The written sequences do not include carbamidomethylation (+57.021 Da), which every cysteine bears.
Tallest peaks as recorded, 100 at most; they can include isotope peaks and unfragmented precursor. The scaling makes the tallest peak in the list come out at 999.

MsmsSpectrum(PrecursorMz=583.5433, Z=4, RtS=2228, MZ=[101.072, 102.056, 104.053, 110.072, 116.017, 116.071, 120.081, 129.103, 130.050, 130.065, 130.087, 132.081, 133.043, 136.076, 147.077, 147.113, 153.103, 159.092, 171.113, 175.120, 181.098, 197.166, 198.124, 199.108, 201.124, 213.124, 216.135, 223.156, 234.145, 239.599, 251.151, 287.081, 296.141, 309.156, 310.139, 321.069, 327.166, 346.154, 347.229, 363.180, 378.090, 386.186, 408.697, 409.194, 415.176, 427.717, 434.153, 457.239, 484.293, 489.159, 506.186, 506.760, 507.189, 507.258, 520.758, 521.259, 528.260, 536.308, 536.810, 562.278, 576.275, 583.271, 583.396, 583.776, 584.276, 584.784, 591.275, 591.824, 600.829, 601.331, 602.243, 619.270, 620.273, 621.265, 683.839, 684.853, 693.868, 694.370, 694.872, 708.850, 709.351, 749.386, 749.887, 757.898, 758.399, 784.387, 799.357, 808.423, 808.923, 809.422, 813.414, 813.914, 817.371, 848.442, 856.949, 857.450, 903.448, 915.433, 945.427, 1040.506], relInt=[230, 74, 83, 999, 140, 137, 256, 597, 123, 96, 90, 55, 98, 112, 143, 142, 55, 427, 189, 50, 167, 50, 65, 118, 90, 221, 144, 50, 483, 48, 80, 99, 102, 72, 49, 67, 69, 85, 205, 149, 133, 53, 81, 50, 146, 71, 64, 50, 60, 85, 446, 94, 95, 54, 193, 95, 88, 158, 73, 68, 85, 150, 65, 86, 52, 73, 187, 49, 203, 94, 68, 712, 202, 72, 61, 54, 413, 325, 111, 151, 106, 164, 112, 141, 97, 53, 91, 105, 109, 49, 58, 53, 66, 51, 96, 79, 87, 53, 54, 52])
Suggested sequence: KGCCLPTQWEGRVGAFHISK [near certain, 99%]
Formula: C102H159N31O28S2
Calculated monoisotopic mass: 2330.1412 Da
Mass error: +1.2 ppm
Backbone bonds with an ion: 12 of 19
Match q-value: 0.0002
Observed mass: 2330.144 Da
Order not fixed by the main ion series: K1-C3, G11-F16
Assignments:
147.113 → y1+ +K
234.145 → y2+ +S
347.229 → y3+ +I
484.293 → y4+ +H
536.308 → y10++
600.829 → y11++ +E
693.868 → y12++ +W
757.898 → y13++ +Q
808.423 → y14++ +T
856.949 → y15++ +P
346.154 → b3+ +KGC
506.186 → b4+ +C
619.270 → b5+ +L
310.139 → b5++
817.371 → b7+ +PT
409.194 → b7++
945.427 → b8+ +Q
129.103 → y1-H2O+
130.087 → y1-NH3+
216.135 → y2-H2O+
591.824 → y11-H2O++
749.386 → y13-NH3++
848.442 → y15-NH3++
489.159 → b4-NH3+
602.243 → b5-NH3+
799.357 → b7-H2O+
915.433 → b16-H2O++
1040.506 → b18-H2O++
591.275 → a5+
171.113 → PT-CO internal
181.098 → PT-H2O internal
199.108 → PT internal
201.124 → IS internal
223.156 → HI-CO internal
251.151 → HI internal
309.156 → PTQ-H2O internal
321.069 → CC internal
327.166 → PTQ internal
378.090 → GCC internal
434.153 → CCL internal
101.072 → imm Q
102.056 → imm E
110.072 → imm H
120.081 → imm F
133.043 → imm C(cam)
159.092 → imm W
507.189 → b4+ M+1
536.810 → y10++ M+1
601.331 → y11++ M+1
620.273 → b5+ M+1
694.370 → y12++ M+1
694.872 → y12++ M+2
749.887 → y13-NH3++ M+1
758.399 → y13++ M+1
808.923 → y14++ M+1
809.422 → y14++ M+2
857.450 → y15++ M+1

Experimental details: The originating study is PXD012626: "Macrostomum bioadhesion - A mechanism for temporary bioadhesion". The specimen is from Macrostomum lignano. Conditions of this sample: strain: DV1; material: tail tissue; extract: deglycosylated. Proteins were proteolysed with Lys-N. Fragment spectra were generated by HCD and measured on Q Exactive.